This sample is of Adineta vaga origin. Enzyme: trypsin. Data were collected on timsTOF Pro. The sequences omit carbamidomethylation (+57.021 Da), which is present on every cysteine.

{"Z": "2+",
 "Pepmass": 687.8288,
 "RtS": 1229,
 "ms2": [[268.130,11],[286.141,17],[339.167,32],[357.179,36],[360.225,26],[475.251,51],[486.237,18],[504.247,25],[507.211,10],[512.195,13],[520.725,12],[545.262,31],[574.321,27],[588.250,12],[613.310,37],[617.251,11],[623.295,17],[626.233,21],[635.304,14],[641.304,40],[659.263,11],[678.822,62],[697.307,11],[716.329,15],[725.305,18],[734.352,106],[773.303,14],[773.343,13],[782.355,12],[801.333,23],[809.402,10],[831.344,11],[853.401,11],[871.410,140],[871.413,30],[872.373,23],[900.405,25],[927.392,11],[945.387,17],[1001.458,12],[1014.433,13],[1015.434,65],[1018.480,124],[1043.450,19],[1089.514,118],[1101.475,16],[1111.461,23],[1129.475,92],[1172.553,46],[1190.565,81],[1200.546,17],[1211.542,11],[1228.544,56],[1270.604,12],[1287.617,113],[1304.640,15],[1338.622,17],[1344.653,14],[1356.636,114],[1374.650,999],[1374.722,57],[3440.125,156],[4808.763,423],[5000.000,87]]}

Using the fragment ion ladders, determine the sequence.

Since the precursor at m/z 687.8288 has charge 2+, its neutral mass is 1373.643 Da.

y series from the C-terminal end, starting value H2O + H+ (19.018):
y(n) 360.225: +341.207 = a gap of unknown composition
y(n) 475.251: +115.026 = D
y(n) 574.321: +99.070 = V
y(n) 734.352: +160.031 = C(+57.02)
y(n) 871.410: +137.058 = H
y(n) 1018.480: +147.070 = F
y(n) 1089.514: +71.034 = A
y(n) 1190.565: +101.051 = T
y(n) 1287.617: +97.052 = P
Whole peptide (MH+) minus the last y ion: 87.03 = S

The b ladder begins at 1.007 (a proton) and is read from the N-terminus:
b(n) 286.141: +285.134 = a gap that could be E + R, or V + W
b(n) 357.179: +71.038 = A
b(n) 504.247: +147.068 = F
b(n) 641.304: +137.057 = H
b(n) 801.333: +160.029 = C(+57.02)
b(n) 900.405: +99.072 = V
b(n) 1015.434: +115.029 = D
b(n) 1129.475: +114.041 = N
b(n) 1228.544: +99.069 = V
Remainder from the last b ion to MH+ minus water: 128.10 = K

The peptide SPTAFHCVDNVK is the match, with a theoretical mass of 1373.640 Da.

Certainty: 99%
Identified fragments:
268.130,b3-H2O
286.141,b3
339.167,b4-H2O
357.179,b4
360.225,y3
475.251,y4
486.237,b5-H2O
504.247,b5
512.195,int. HCVD
545.262,y9++
574.321,y5
613.310,a6
623.295,b6-H2O
635.304,y11-H2O++
641.304,b6
678.822,parent-H2O++
734.352,y6
773.343,a7
801.333,b7
853.401,y7-H2O
871.410,y7
900.405,b8
1001.458,y8-NH3
1015.434,b9
1018.480,y8
1089.514,y9
1101.475,a10
1111.461,b10-H2O
1129.475,b10
1172.553,y10-H2O
1190.565,y10
1200.546,a11
1228.544,b11
1287.617,y11
1374.650,parent